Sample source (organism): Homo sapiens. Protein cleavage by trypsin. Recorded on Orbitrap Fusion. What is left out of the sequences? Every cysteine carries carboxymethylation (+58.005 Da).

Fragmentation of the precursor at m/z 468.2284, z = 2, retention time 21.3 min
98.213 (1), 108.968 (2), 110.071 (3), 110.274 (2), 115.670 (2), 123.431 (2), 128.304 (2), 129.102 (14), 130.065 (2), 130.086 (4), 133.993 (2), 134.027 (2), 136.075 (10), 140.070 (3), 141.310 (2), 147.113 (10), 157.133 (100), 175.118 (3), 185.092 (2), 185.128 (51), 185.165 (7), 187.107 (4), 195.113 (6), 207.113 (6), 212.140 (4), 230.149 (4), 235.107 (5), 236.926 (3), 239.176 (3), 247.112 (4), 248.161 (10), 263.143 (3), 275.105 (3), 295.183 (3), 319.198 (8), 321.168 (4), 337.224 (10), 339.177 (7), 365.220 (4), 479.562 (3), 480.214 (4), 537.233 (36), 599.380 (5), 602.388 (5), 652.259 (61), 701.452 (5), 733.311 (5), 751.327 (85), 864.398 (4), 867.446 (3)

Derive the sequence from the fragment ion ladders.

The precursor m/z of 468.2284 at charge 2+ translates to a neutral mass of 934.442 Da.

Beginning at water plus a proton (19.018), read the y ions from the C-terminus:
y1 147.113: +128.095 = K
y2 248.161: +101.048 = T
y3 319.198: +71.037 = A
y4 480.214: +161.016 = C(+58.01)
y5 537.233: +57.019 = G
y6 652.259: +115.026 = D
y7 751.327: +99.068 = V
Final y -> MH+: 184.12 = maybe A + L/I; order not shown

So far the sequence reads {184.12}VDGCATK, with masses in place of the unread parts.

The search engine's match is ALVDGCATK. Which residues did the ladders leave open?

AL accounts for the 184.12 gap (calc. 184.121).
Its calculated mass is 934.443 Da, and the precursor gives 934.442.

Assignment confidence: 99%
Labelled peaks: y1 (147.113), y2 (248.161), y3 (319.198), y4 (480.214), y5 (537.233), y6 (652.259), y7 (751.327), b2 (185.128), y1-H2O (129.102), y1-NH3 (130.086), y2-H2O (230.149), y7-H2O (733.311), a2 (157.133)